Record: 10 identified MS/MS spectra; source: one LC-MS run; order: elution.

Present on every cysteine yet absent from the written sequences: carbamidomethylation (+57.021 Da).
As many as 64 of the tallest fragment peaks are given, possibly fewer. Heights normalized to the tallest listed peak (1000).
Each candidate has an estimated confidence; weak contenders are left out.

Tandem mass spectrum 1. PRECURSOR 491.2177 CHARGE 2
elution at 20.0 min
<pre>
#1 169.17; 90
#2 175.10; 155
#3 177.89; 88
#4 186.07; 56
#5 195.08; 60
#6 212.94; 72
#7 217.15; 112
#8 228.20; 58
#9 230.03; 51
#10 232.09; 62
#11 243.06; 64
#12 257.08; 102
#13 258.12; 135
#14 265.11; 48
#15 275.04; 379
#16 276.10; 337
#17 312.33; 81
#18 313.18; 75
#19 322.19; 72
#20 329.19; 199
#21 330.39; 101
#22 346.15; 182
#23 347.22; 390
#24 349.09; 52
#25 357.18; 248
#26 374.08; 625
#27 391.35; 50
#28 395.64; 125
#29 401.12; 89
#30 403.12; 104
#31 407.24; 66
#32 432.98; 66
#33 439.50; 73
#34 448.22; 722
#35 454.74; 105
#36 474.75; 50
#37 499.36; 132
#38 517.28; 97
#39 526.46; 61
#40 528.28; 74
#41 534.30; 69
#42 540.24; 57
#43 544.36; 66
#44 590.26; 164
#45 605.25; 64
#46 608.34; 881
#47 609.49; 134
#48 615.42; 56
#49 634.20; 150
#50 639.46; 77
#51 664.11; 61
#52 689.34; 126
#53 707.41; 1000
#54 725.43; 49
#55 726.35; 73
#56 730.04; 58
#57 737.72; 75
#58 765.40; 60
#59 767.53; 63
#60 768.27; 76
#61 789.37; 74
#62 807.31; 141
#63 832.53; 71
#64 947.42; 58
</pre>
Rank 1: CNVCTATR
ID confidence: 0.99
Other contenders: none
Molecular formula: C36H64N14O14S2
Bond coverage: 5 of 7
Matched peaks:
y1: 175.10
b2-H2O: 257.08
b2-NH3 or y2-H2O: 258.12
b2: 275.04
y3-H2O: 329.19
a3: 346.15
y3: 347.22
b3-NH3: 357.18
b3: 374.08
y4: 448.22
b4: 534.30
y5-H2O: 590.26
y5: 608.34
y5 isotope: 609.49
y6-H2O: 689.34
y6: 707.41
b7-H2O: 789.37
b7: 807.31

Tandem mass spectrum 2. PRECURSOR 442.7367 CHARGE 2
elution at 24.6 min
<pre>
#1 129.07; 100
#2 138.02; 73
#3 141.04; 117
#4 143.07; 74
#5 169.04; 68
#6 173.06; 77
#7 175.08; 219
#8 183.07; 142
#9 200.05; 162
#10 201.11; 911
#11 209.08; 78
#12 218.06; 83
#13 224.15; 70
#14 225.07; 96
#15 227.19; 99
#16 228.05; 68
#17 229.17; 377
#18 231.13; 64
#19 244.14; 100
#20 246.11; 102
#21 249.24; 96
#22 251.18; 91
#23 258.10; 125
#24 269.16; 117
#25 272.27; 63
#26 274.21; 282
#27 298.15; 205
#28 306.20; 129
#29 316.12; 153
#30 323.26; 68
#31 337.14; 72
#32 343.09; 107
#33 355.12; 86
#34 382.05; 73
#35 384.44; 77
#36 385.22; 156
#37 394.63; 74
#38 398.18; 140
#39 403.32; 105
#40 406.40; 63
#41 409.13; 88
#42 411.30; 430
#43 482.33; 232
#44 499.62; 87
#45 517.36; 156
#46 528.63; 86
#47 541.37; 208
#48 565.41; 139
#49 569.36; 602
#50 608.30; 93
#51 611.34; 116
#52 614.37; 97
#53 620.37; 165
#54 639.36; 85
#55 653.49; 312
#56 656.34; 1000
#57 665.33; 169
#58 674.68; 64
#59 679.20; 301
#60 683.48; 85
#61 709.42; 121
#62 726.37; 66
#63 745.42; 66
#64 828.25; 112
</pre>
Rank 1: DLSSAHVR
ID confidence: 0.99
Other contenders: none
Molecular formula: C36H61N13O13
Bond coverage: 6 of 7
Matched peaks:
y1: 175.08
a2: 201.11
b2: 229.17
y2: 274.21
b3-H2O: 298.15
b3: 316.12
b4-H2O or y7^2+: 385.22
b4: 403.32
y3: 411.30
y4: 482.33
y5: 569.36
b6: 611.34
y6-NH3: 639.36
y6: 656.34

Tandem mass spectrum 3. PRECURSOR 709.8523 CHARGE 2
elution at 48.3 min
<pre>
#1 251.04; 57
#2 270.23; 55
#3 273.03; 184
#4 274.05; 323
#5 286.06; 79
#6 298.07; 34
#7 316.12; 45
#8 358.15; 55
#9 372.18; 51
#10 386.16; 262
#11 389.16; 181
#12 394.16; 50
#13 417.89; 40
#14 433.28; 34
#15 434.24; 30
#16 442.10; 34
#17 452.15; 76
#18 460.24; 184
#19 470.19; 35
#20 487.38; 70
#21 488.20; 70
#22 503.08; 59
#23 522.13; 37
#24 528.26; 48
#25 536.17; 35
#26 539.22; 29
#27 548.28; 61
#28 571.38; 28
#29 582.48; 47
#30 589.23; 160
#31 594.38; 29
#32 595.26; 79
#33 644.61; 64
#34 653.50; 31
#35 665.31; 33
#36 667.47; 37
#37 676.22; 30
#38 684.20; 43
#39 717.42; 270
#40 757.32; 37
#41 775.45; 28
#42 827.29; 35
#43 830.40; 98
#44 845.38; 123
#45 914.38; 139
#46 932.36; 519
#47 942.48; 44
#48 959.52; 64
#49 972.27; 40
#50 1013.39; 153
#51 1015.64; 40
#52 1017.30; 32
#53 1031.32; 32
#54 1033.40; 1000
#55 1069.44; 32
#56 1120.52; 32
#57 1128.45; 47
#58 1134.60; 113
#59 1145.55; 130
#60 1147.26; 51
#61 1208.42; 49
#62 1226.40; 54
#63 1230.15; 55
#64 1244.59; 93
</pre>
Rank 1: SNAITSQQEADVR
ID confidence: 0.99
Other contenders: none
Molecular formula: C56H95N19O24
Bond coverage: 10 of 12
Matched peaks:
b3: 273.03
y2: 274.05
a4: 358.15
y3-NH3: 372.18
b4: 386.16
y3: 389.16
y4: 460.24
b5-NH3: 470.19
b5: 487.38
y5: 589.23
b7-H2O: 684.20
y6: 717.42
y7-H2O: 827.29
b8: 830.40
y7: 845.38
y8-H2O: 914.38
y8: 932.36
b9-NH3: 942.48
b9: 959.52
b10-NH3: 1013.39
y9: 1033.40
b11: 1145.55
b12-H2O: 1226.40
b12: 1244.59

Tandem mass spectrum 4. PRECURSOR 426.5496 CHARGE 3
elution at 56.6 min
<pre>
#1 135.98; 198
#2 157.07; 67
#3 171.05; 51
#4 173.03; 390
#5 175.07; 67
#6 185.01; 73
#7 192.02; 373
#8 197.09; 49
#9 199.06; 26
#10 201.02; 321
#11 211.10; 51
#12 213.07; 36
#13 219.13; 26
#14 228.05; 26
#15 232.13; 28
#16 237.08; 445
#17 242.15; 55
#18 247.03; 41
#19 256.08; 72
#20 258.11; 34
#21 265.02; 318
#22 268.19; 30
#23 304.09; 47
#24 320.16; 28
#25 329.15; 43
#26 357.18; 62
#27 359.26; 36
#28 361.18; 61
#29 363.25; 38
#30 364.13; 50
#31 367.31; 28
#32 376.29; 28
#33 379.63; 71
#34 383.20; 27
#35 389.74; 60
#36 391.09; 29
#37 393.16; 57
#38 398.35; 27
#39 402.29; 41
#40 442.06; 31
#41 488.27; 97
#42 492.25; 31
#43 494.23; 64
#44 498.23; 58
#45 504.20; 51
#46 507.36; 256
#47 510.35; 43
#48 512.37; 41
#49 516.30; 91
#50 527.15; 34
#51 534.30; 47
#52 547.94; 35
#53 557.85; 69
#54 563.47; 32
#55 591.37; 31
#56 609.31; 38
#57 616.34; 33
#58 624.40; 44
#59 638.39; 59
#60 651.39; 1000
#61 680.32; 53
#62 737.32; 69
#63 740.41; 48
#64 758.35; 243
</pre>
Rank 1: YTGVVPYHEGR
ID confidence: 0.99
Other contenders: none
Molecular formula: C58H84N16O17
Bond coverage: 6 of 10
Matched peaks:
imm Y: 135.98
y1: 175.07
y2: 232.13
a2: 237.08
b2: 265.02
b3-H2O: 304.09
y3: 361.18
y6^2+: 379.63
y4: 498.23
y9^2+: 507.36
y6: 758.35

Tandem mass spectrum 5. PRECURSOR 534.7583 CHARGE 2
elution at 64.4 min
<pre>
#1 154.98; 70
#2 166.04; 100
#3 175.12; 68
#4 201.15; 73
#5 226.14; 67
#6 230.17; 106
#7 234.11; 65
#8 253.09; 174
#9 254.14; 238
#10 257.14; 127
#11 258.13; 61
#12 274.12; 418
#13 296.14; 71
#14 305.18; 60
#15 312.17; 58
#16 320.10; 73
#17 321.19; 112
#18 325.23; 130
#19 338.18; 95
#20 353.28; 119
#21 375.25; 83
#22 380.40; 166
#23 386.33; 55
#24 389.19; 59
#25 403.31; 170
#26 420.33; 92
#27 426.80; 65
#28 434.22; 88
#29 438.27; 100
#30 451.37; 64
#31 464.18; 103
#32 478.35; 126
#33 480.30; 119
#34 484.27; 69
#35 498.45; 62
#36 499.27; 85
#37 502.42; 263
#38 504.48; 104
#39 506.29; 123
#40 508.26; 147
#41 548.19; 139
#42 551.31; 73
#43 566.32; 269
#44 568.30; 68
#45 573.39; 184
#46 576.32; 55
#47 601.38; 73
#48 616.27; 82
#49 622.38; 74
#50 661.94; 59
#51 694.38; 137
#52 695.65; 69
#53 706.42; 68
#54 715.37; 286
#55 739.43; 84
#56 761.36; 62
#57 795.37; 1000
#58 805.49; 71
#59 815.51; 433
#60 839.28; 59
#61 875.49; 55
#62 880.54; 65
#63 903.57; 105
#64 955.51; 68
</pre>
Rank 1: LCTKPSESF
ID confidence: 0.99
Other contenders: none
Molecular formula: C46H73N11O16S
Bond coverage: 6 of 8
Matched peaks:
y1: 166.04
y2: 253.09
b2-NH3: 257.14
b2: 274.12
b3: 375.25
y8^2+: 478.35
y5: 566.32
y6: 694.38
y7: 795.37
a8: 875.49
b8: 903.57
y8: 955.51

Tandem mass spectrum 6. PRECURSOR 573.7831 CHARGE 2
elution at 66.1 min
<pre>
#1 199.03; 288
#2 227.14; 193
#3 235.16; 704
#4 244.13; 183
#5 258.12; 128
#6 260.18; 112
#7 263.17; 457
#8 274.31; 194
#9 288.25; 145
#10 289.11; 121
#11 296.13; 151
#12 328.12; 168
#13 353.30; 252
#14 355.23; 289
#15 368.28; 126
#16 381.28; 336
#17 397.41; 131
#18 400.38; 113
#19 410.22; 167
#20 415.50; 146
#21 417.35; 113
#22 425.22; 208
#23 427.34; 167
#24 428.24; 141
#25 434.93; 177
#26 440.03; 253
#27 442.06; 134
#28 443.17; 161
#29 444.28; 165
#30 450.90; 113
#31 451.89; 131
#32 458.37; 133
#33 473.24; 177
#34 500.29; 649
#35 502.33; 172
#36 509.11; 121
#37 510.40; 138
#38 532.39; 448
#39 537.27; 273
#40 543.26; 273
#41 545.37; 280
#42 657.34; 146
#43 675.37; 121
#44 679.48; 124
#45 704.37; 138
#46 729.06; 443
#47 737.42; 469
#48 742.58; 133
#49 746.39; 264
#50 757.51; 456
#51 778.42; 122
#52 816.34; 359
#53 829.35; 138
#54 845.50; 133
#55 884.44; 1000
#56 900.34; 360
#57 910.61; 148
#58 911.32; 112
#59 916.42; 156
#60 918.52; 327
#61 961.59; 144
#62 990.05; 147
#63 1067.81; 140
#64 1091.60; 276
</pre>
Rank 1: YVM[Oxidation]DQYALK
ID confidence: 0.90
Other contenders: none
Molecular formula: C52H79N11O16S
Bond coverage: 4 of 8
Matched peaks:
a2: 235.16
y2: 260.18
b2: 263.17
b3: 410.22
y6: 737.42
b6: 816.34
y7: 884.44

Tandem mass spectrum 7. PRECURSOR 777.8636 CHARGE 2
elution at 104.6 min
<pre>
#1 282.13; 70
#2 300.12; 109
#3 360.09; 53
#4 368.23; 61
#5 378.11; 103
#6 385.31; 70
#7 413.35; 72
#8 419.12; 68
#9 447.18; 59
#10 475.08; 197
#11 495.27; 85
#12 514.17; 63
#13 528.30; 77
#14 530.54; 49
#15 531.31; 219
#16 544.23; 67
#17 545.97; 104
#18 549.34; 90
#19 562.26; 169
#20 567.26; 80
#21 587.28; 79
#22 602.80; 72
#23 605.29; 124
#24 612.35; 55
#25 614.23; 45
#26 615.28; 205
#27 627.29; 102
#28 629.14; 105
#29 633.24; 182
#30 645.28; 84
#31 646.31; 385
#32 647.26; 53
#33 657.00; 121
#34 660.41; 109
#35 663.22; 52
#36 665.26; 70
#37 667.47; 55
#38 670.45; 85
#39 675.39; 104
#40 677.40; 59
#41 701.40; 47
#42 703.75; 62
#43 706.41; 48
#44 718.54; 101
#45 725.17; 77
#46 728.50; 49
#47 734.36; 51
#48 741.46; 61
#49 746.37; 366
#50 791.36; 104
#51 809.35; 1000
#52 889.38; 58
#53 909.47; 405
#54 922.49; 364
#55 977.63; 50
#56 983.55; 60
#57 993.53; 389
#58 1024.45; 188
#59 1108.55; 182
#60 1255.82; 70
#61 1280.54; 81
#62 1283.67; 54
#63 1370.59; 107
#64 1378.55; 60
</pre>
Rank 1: SPDFDAIYDQQQK
ID confidence: 0.99
Other contenders: none
Molecular formula: C68H99N17O25
Bond coverage: 10 of 12
From protein: Alba family protein (CGC20_17395, A0A3Q8I9F4)
Residues: 92-104
Taxon: Leishmania donovani
Matched peaks:
b3-H2O: 282.13
b3: 300.12
y3-H2O: 385.31
a4: 419.12
b4: 447.18
y4: 531.31
b5-H2O: 544.23
y9-H2O^2+: 545.97
b5: 562.26
a6: 605.29
b6-H2O: 615.28
b6: 633.24
y5: 646.31
y5 isotope: 647.26
y12^2+: 734.36
b7: 746.37
y6-H2O: 791.36
y6: 809.35
b8: 909.47
y7: 922.49
y8: 993.53
b9: 1024.45
y9: 1108.55
b11: 1280.54
y11: 1370.59

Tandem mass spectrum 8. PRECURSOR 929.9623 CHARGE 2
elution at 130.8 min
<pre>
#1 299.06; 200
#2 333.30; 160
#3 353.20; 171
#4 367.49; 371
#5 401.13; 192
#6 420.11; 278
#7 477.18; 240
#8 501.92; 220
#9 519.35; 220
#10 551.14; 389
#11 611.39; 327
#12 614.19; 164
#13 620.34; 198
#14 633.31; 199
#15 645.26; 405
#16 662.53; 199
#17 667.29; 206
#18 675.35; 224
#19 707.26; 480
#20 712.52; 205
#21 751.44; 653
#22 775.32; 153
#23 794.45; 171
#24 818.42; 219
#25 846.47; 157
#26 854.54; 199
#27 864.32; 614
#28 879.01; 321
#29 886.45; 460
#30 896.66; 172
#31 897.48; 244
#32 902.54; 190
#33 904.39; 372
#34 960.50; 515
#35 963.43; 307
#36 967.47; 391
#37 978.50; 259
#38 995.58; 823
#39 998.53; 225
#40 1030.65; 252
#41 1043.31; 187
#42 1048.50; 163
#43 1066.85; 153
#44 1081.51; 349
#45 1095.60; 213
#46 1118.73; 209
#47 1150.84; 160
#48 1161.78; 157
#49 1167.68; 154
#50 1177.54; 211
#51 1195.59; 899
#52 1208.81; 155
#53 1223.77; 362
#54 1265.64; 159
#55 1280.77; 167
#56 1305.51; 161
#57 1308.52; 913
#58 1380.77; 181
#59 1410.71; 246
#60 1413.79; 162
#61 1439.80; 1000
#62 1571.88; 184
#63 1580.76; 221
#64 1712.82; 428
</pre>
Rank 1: SNYDRPYVISIMSADK
ID confidence: 0.99
Other contenders: none
Molecular formula: C81H127N21O27S
Bond coverage: 10 of 15
Matched peaks:
y3: 333.30
y4: 420.11
y5: 551.14
y7: 751.44
y8-H2O: 846.47
y8: 864.32
y15^2+: 886.45
y9: 963.43
b8-NH3: 978.50
b8: 995.58
b10-H2O: 1177.54
b10: 1195.59
y11: 1223.77
b11: 1308.52
b12: 1439.80
b14-NH3: 1580.76
b15: 1712.82

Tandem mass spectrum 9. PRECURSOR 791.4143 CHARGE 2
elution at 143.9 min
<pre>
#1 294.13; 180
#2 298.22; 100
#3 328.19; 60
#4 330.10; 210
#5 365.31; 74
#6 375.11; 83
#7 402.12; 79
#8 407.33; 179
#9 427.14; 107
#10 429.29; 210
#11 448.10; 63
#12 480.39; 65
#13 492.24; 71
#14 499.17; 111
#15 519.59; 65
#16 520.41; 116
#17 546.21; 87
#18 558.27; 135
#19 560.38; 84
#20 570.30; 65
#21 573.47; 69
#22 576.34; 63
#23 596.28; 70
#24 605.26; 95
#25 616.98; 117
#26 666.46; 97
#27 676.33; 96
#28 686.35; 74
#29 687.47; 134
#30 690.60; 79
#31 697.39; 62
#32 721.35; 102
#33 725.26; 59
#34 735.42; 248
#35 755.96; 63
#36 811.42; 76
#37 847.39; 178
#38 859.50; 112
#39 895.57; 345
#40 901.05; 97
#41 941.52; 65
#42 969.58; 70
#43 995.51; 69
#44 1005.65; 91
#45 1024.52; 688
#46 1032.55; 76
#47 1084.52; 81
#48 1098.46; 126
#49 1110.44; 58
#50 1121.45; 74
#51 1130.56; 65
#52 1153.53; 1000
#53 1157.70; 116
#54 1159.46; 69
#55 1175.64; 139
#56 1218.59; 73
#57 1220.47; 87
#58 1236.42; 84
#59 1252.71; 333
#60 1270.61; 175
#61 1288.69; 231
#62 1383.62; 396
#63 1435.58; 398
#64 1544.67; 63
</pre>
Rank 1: VVMVEECNTLLFK
ID confidence: 0.99
Other contenders: none
Molecular formula: C70H116N16O21S2
Bond coverage: 10 of 12
Matched peaks:
y2: 294.13
b3: 330.10
y3: 407.33
b4: 429.29
y4: 520.41
b5: 558.27
b6: 687.47
y6: 735.42
b7: 847.39
y7: 895.57
y8: 1024.52
y9: 1153.53
b10: 1175.64
y10: 1252.71
b11-H2O: 1270.61
b11: 1288.69
y11: 1383.62
b12: 1435.58

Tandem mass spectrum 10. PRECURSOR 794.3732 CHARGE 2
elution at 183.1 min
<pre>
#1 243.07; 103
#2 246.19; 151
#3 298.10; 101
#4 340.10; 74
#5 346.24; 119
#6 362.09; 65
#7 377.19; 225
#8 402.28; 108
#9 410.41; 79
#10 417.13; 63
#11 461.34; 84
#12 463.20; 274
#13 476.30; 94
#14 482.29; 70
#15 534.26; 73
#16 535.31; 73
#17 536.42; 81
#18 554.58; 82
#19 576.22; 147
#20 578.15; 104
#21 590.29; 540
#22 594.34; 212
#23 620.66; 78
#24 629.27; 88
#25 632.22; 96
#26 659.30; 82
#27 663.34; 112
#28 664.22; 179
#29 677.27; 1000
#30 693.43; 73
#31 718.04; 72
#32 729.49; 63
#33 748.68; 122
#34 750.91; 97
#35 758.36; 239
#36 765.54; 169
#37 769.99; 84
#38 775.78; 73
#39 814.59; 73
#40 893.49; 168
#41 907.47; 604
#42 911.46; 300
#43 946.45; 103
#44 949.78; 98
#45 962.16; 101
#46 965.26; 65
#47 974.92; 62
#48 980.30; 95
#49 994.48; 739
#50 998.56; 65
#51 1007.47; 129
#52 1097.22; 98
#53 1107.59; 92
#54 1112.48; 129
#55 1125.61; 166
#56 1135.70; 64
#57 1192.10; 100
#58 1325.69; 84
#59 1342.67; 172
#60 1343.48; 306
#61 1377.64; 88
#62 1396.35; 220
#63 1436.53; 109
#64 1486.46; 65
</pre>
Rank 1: SMDFLSMVSNVMAR
ID confidence: 0.99
Other contenders: none
Molecular formula: C66H110N18O21S3
Bond coverage: 9 of 13
Matched peaks:
y2: 246.19
y3: 377.19
b4-H2O: 463.20
y4: 476.30
y10^2+: 554.58
b5-H2O: 576.22
y5: 590.29
b5: 594.34
y6-H2O: 659.30
b6-H2O: 663.34
y6: 677.27
y13^2+: 750.91
y7-H2O: 758.36
b8-H2O: 893.49
y8: 907.47
b8: 911.46
y9: 994.48
b9: 998.56
y10: 1107.59
b10: 1112.48
b12: 1342.67

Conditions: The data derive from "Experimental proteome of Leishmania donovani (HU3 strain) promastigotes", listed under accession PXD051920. The sample was taken from Leishmania donovani. Conditions of this sample: strain: HU3; material: promastigote cells; time: mid-logarithmic growth phase; medium: RPMI with 10% fetal bovine serum and hemin. The peptides result from digestion with trypsin. Spectrometer: LTQ Orbitrap Velos. MS2 resolution: low (0.5 m/z tolerance).